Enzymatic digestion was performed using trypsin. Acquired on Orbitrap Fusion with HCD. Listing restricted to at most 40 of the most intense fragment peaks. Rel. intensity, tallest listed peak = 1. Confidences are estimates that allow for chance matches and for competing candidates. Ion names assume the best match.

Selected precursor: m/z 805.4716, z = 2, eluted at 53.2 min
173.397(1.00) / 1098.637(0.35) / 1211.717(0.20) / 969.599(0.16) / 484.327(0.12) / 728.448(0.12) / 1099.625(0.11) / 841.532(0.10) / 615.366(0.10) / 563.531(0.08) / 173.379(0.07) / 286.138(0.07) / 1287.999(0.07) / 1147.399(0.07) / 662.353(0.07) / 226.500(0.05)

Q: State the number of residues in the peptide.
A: Number of residues: 14.

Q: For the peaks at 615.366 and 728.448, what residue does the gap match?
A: Peak-to-peak difference 113.082; matches leucine or isoleucine (L/I), residue mass 113.084.

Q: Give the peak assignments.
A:
mz,ion
286.138,b3
484.327,y4
615.366,y5
728.448,y6
841.532,y7
969.599,y8
1098.637,y9
1211.717,y10

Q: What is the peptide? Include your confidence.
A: EVGLIEQLLMPLVR
Assignment confidence: 99%
Close rivals: none

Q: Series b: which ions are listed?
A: b3.

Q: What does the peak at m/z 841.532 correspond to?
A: m/z 841.532 is due to y7, that is, the last 7 residues (LLMPLVR), charge 1+.

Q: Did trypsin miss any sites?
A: No.

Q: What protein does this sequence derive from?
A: MerR family regulatory protein (FEAC_03430, A0A0D8FXU3), residues 174 to 187.